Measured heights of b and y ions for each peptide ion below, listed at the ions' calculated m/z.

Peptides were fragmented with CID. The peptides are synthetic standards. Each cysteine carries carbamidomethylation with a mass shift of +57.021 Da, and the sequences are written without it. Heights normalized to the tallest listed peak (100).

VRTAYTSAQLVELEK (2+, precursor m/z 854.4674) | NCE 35
256.177 15 b2
276.155 26 y2
357.224 22 b3
389.239 84 y3
390.206 51 b7^2
428.262 12 b4
429.750 10 y7^2
465.269 13 y8^2
508.785 13 y9^2
518.282 100 y4
546.296 83 b10^2
559.309 5 y10^2
591.325 36 b5
617.350 61 y5
660.351 65 b12^2
676.359 28 y12^2
692.373 42 b6
726.883 26 y13^2
730.435 63 y6
779.405 41 b7
804.933 41 y14^2
850.442 8 b8
929.530 16 y8
978.500 90 b9
1016.562 37 y9
1091.584 86 b10
1117.610 31 y10
1190.653 99 b11
1280.673 19 y11
1319.695 89 b12
1351.710 8 y12
1432.779 35 b13
1452.758 12 y13
1561.822 26 b14

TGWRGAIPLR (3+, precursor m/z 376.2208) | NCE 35
144.605 1 y2^2
159.076 9 b2
175.119 4 y1
193.132 29 y3^2
249.674 3 y4^2
251.132 1 b4^2
279.643 1 b5^2
285.192 1 y5^2
288.203 8 y2
313.703 1 y6^2
315.161 8 b6^2
345.156 2 b3
371.703 1 b7^2
385.256 100 y3
391.753 4 y7^2
420.230 1 b8^2
476.772 1 b9^2
484.793 61 y8^2
498.340 6 y4
501.257 2 b4
513.304 14 y9^2
558.278 1 b5
569.377 1 y5
626.398 1 y6
629.315 15 b6
742.399 9 b7

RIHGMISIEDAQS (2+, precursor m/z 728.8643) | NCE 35
234.108 1 y2
270.192 2 b2
305.146 1 y3
398.218 1 b7^2
407.251 5 b3
420.173 1 y4
464.273 2 b4
519.282 5 b9^2
549.215 4 y5
576.795 32 b10^2
594.272 1 y11^2
595.313 8 b5
612.314 30 b11^2
662.299 14 y6
676.343 100 b12^2
708.397 22 b6
749.331 3 y7
795.429 5 b7
862.415 2 y8
908.513 21 b8
993.456 1 y9
1037.556 12 b9
1050.477 2 y10
1152.583 11 b10
1187.536 2 y11
1223.620 14 b11

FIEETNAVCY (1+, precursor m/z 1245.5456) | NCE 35
390.202 1 b3
441.180 2 y3
512.217 1 y4
519.245 5 b4
620.293 2 b5
626.260 13 y5
727.308 5 y6
734.336 5 b6
805.373 32 b7
856.351 4 y7
904.441 100 b8
985.393 6 y8
1064.472 49 b9
1098.477 1 y9